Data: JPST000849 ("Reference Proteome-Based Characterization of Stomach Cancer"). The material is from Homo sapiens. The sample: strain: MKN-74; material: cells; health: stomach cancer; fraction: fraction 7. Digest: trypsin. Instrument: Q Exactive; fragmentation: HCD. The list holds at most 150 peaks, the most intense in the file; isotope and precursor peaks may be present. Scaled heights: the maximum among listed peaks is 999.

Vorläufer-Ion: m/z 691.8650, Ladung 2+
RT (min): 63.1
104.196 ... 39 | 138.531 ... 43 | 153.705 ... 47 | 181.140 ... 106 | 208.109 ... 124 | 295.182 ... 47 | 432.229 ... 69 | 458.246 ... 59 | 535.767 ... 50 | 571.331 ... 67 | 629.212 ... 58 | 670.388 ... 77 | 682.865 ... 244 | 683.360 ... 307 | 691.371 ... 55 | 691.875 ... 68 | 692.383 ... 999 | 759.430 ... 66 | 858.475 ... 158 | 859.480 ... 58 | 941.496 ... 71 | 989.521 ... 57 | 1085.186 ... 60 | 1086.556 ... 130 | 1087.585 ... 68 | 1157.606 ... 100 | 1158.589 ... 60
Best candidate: QPAPMSTVLYNR[+6.0201], almost certain, 99%
Chemical formula: C54[13C]6H97N17O18S | Monoisotopic mass: 1381.7119 Da | Precursor error: +2.5 ppm | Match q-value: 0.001
Fragment matches: 181.140: y1, 208.109: b2-H2O, 295.182: y2, 458.246: y3, 571.331: y4, 670.388: y5, 682.865: precursor-H2O++, 683.360: precursor-NH3++, 858.475: y7, 859.480: y7 isotope, 989.521: y8, 1086.556: y9, 1157.606: y10